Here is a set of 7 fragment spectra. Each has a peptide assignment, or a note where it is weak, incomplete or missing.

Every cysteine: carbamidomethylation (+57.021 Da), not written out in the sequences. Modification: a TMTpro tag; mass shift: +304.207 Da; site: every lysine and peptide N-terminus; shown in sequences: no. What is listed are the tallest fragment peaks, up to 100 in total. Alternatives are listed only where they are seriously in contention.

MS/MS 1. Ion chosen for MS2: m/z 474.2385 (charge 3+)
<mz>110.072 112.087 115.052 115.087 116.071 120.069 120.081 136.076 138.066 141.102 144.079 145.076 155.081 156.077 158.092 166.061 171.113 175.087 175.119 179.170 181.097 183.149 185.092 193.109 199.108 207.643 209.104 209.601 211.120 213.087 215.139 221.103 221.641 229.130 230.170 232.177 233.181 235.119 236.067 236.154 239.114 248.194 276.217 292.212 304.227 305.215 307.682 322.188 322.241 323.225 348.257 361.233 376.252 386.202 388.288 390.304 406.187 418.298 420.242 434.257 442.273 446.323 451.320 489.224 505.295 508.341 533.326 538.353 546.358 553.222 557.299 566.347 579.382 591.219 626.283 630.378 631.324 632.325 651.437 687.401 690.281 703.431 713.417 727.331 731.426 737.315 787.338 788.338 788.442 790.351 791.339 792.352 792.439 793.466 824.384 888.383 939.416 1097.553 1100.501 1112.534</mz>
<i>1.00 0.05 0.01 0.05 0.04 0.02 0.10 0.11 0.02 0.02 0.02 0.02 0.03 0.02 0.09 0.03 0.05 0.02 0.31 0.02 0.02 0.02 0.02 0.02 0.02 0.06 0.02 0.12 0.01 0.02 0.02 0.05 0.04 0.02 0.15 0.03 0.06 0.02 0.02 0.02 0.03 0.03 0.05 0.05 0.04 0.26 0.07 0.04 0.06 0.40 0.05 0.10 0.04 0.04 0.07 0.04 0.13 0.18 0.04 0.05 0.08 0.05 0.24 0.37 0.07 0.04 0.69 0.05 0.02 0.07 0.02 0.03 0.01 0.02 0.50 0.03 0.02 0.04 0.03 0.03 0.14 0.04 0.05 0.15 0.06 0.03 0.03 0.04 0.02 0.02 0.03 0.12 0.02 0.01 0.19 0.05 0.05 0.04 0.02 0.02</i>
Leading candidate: LDPTHM[Oxidation]ACR
How sure: highly likely, 90%
Molecular formula: C52[13C]7H98N16[15N]2O18S2; Explained intensity: 55%
Annotated peaks: 110.072 (immonium H), 112.087 (immonium R-NH3), 158.092 (y1-NH3), 175.119 (y1), 305.215 (tag ion), 390.304 (a1), 406.187 (y3), 418.298 (b1), 489.224 (y4-CH4SO), 533.326 (b2), 553.222 (y4), 626.283 (y5-CH4SO), 630.378 (b3), 690.281 (y5), 703.431 (a4), 713.417 (b4-H2O), 727.331 (y6-CH4SO), 731.426 (b4), 824.384 (y7-CH4SO), 888.383 (y7), 939.416 (y8-CH4SO)

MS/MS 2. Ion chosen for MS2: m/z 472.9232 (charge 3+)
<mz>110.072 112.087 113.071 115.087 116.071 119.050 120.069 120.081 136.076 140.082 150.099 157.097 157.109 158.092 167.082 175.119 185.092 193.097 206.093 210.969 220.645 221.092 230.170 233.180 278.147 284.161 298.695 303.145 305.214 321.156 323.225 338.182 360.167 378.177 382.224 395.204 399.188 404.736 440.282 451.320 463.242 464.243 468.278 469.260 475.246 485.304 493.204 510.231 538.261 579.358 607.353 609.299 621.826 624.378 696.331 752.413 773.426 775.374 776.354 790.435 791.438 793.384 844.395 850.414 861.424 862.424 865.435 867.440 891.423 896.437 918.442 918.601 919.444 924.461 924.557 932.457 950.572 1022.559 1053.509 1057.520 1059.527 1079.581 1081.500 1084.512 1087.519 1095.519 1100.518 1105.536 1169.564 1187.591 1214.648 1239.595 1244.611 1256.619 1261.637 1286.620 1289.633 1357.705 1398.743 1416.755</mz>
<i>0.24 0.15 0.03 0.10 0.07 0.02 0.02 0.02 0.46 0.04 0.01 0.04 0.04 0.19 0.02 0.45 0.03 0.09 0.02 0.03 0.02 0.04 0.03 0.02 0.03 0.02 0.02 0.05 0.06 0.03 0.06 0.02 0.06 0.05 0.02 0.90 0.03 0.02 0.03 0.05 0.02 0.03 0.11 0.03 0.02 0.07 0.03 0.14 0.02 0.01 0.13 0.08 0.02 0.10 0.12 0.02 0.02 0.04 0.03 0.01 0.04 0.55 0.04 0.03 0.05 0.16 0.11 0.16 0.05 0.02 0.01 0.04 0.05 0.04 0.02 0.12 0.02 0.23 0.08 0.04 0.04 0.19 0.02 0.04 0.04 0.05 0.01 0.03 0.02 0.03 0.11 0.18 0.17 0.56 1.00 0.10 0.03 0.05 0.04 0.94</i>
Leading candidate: YRPSVDGYR
How sure: almost certain, 99%
Molecular formula: C57[13C]7H98N16[15N]2O18; Explained intensity: 55%
Annotated peaks: 112.087 (immonium R-NH3), 136.076 (immonium Y), 157.097 (internal PS-CO), 157.109 (y1-H2O), 158.092 (y1-NH3), 167.082 (internal PS-H2O), 175.119 (y1), 185.092 (internal PS), 193.097 (internal GY-CO), 221.092 (internal GY), 284.161 (internal PSV), 305.214 (tag ion), 321.156 (y2-NH3), 338.182 (y2), 378.177 (y3-NH3), 395.204 (y3), 399.188 (internal PSVD), 404.736 (b4++), 440.282 (a1), 468.278 (b1), 475.246 (y8++), 493.204 (y4-NH3), 510.231 (y4), 607.353 (b2-NH3), 609.299 (y5), 621.826 (b8++), 624.378 (b2), 696.331 (y6), 775.374 (y7-H2O), 776.354 (y7-NH3), 791.438 (b4-NH3), 793.384 (y7), 932.457 (y8-NH3), 1022.559 (b6), 1079.581 (b7), 1416.755 (prec)

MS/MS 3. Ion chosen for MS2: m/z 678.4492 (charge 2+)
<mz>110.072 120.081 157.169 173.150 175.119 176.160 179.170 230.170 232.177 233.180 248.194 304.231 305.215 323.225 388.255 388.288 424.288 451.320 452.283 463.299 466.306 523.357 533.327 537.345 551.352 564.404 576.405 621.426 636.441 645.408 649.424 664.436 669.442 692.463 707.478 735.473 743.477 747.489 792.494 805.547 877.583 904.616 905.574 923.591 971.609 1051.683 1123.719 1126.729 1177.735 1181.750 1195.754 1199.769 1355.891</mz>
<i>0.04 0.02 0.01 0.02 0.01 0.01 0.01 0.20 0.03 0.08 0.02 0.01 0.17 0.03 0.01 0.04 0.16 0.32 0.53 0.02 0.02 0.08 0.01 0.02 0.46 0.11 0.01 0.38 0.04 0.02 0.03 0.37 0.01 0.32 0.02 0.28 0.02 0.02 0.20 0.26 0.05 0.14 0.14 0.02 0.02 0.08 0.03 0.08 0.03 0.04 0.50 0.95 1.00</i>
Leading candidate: FVLAGLK
How sure: highly likely, 95%
Molecular formula: C53[13C]14H112N10[15N]4O14; Explained intensity: 67%
Annotated peaks: 120.081 (immonium F), 305.215 (tag ion), 424.288 (a1), 451.320 (y1), 452.283 (b1), 523.357 (a2), 551.352 (b2), 564.404 (y2), 621.426 (y3), 636.441 (a3), 664.436 (b3), 669.442 (prec-H2O++), 692.463 (y4), 707.478 (a4), 735.473 (b4), 792.494 (b5), 805.547 (y5), 877.583 (a6), 904.616 (y6), 905.574 (b6), 1355.891 (prec)

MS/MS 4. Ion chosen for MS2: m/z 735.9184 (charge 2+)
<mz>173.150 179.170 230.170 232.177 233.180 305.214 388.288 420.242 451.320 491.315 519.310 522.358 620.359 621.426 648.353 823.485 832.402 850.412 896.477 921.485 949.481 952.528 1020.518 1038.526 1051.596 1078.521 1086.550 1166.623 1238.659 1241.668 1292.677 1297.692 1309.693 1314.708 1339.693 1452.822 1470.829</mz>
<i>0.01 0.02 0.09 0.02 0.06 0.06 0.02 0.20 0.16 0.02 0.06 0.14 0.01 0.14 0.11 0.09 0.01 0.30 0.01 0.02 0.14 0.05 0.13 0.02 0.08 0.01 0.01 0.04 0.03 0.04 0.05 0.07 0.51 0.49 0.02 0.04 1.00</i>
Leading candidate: DVESDVAK
How sure: highly likely, 95%
Molecular formula: C51[13C]14H109N11[15N]4O22; Explained intensity: 64%
Annotated peaks: 305.214 (tag ion), 420.242 (b1), 451.320 (y1), 491.315 (a2), 519.310 (b2), 522.358 (y2), 620.359 (a3), 621.426 (y3), 648.353 (b3), 823.485 (y5), 832.402 (b5-H2O), 850.412 (b5), 921.485 (a6), 949.481 (b6), 952.528 (y6), 1020.518 (b7), 1051.596 (y7), 1470.829 (prec)

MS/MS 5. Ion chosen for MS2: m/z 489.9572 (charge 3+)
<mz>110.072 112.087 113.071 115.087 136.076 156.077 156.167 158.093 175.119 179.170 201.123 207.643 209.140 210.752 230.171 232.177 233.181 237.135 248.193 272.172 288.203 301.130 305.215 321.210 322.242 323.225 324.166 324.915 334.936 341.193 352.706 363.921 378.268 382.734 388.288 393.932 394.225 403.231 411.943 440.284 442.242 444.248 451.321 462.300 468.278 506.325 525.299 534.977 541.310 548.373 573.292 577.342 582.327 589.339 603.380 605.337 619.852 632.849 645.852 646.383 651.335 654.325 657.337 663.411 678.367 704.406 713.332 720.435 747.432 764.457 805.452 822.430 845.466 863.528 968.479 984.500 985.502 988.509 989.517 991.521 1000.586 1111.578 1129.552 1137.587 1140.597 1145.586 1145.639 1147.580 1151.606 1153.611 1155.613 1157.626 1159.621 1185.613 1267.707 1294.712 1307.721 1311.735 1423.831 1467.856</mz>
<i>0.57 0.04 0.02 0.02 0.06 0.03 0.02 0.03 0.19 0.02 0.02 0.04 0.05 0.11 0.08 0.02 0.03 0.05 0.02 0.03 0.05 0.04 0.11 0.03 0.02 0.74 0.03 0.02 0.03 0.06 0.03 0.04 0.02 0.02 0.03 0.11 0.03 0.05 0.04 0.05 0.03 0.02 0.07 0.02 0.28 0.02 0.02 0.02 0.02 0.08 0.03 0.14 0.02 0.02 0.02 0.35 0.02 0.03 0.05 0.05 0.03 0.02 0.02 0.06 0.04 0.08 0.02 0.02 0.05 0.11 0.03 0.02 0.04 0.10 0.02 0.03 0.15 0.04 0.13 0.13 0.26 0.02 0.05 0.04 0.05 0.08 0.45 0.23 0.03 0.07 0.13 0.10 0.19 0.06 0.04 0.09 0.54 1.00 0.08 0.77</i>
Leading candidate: no reliable match

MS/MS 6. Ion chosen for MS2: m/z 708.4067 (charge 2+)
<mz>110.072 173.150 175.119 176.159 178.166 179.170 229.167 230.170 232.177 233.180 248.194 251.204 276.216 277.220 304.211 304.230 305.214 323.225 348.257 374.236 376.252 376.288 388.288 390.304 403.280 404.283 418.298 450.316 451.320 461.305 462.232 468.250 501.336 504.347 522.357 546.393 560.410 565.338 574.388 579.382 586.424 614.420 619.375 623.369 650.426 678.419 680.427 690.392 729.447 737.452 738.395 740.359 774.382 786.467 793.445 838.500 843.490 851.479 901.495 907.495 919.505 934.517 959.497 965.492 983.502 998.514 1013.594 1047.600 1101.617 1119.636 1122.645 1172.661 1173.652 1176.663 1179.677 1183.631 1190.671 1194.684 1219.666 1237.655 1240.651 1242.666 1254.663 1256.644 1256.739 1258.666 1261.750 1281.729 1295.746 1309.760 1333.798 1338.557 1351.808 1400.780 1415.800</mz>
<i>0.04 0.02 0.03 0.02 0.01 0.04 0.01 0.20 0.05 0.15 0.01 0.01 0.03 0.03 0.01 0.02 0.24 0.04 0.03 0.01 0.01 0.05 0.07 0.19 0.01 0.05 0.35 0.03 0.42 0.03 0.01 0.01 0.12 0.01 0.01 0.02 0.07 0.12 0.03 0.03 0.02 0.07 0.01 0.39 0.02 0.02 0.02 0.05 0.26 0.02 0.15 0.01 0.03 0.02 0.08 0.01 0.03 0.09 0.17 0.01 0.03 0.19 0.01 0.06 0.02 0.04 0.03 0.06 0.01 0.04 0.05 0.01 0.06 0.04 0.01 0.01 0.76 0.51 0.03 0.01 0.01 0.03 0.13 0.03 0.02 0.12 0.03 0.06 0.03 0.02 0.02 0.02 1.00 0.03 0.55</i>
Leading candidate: LM[Oxidation]IDGDK
How sure: highly likely, 85%
Molecular formula: C49[13C]14H108N10[15N]4O19S; Explained intensity: 43%
Annotated peaks: 305.214 (tag ion), 390.304 (a1), 418.298 (b1), 451.320 (y1), 501.336 (b2-CH4SO), 565.338 (b2), 614.420 (b3-CH4SO), 623.369 (y3), 650.426 (a3), 678.419 (b3), 729.447 (b4-CH4SO), 738.395 (y4), 786.467 (b5-CH4SO), 793.445 (b4), 851.479 (y5), 901.495 (b6-CH4SO), 934.517 (y6-CH4SO), 965.492 (b6), 998.514 (y6), 1415.800 (prec)

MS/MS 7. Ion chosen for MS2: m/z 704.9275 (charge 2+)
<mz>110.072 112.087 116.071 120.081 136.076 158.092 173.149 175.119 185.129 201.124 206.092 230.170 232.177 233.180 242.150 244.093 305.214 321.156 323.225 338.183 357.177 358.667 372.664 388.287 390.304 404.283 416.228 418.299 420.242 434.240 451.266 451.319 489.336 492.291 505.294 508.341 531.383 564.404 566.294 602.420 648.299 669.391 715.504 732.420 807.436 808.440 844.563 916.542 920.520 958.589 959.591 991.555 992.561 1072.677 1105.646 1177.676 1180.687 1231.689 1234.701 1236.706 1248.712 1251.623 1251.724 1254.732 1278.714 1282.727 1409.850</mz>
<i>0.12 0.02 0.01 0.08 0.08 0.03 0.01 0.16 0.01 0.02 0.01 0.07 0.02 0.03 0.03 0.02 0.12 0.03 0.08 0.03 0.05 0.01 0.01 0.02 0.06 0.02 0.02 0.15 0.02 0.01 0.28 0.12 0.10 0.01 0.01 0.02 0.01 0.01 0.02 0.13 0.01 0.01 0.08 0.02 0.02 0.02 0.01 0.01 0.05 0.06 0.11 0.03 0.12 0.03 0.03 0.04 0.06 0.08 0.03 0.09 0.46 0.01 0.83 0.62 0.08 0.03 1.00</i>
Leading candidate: LAILQDLYR
How sure: almost certain, 98%
Molecular formula: C59[13C]7H110N14[15N]2O17; Explained intensity: 25%
Annotated peaks: 112.087 (immonium R-NH3), 136.076 (immonium Y), 158.092 (y1-NH3), 175.119 (y1), 305.214 (tag ion), 321.156 (y2-NH3), 338.183 (y2), 357.177 (internal LQD), 390.304 (a1), 418.299 (b1), 434.240 (y3-NH3), 451.266 (y3), 489.336 (b2), 566.294 (y4), 602.420 (b3), 715.504 (b4), 807.436 (y6), 808.440 (y6 13C), 920.520 (y7), 958.589 (b6), 991.555 (y8)

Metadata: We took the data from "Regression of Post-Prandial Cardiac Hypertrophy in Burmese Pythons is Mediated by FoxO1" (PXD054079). Organism: Python bivittatus. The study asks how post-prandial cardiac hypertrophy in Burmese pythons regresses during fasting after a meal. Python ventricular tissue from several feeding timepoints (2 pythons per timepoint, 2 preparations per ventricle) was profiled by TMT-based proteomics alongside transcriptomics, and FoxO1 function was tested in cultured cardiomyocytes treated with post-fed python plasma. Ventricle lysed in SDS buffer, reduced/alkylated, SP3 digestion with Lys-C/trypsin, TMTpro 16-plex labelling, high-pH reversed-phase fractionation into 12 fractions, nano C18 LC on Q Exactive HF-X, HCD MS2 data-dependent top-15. The proteins underwent trypsin digestion. MS instrument: Q Exactive HF-X. The software merged each recognised isotope cluster into one peak at charge 1.